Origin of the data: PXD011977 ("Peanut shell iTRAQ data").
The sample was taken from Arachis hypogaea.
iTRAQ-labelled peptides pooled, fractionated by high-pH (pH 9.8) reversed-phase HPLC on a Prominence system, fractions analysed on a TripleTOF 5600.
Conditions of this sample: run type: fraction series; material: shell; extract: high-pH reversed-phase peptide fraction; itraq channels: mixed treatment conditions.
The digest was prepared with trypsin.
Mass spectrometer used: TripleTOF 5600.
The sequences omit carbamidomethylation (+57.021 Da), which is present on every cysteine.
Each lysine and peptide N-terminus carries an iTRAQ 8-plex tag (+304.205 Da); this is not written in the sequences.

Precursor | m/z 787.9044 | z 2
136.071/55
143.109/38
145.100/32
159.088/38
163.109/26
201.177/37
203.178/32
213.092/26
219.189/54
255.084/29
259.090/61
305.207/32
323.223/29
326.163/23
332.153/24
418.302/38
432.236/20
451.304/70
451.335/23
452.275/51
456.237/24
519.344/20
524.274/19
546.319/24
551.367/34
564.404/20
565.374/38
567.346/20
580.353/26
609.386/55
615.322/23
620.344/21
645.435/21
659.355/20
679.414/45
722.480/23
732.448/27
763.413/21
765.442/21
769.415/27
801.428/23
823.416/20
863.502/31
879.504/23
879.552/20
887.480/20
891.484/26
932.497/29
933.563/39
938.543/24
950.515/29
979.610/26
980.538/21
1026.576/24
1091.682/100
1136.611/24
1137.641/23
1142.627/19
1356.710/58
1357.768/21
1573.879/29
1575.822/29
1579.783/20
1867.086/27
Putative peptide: FIGGPSSWYGIS
Reliability: 99%
Mods: only the fixed ones; Elemental formula: C68[13C]7H107N16[15N]O20; Mass error: -8.9 ppm; From protein: Protein ECERIFERUM 7 (Ahy_A05g024757, A0A445D6K6); Organism: Arachis hypogaea; Neutral mass: 1573.794 Da; Stretches of unproven order: P5-S6, Y9-G10, I11-S12
Peaks accounted for:
136.071/55 = none
143.109/38 = none
145.100/32 = none
159.088/38 = none
163.109/26 = none
201.177/37 = none
203.178/32 = none
213.092/26 = none
219.189/54 = none
255.084/29 = none
259.090/61 = none
305.207/32 = none
323.223/29 = none
326.163/23 = none
332.153/24 = none
418.302/38 = none
432.236/20 = none
451.304/70 = none
451.335/23 = none
452.275/51 = b1
456.237/24 = none
519.344/20 = none
524.274/19 = none
546.319/24 = none
551.367/34 = none
564.404/20 = none
565.374/38 = b2
567.346/20 = none
580.353/26 = none
609.386/55 = none
615.322/23 = none
620.344/21 = none
645.435/21 = none
659.355/20 = none
679.414/45 = b4
722.480/23 = none
732.448/27 = none
763.413/21 = none
765.442/21 = none
769.415/27 = none
801.428/23 = none
823.416/20 = none
863.502/31 = b6
879.504/23 = none
879.552/20 = none
887.480/20 = none
891.484/26 = none
932.497/29 = b7-H2O
933.563/39 = none
938.543/24 = none
950.515/29 = b7
979.610/26 = none
980.538/21 = none
1026.576/24 = none
1091.682/100 = none
1136.611/24 = b8
1137.641/23 = none
1142.627/19 = none
1356.710/58 = b10
1357.768/21 = none
1573.879/29 = none
1575.822/29 = none
1579.783/20 = none
1867.086/27 = none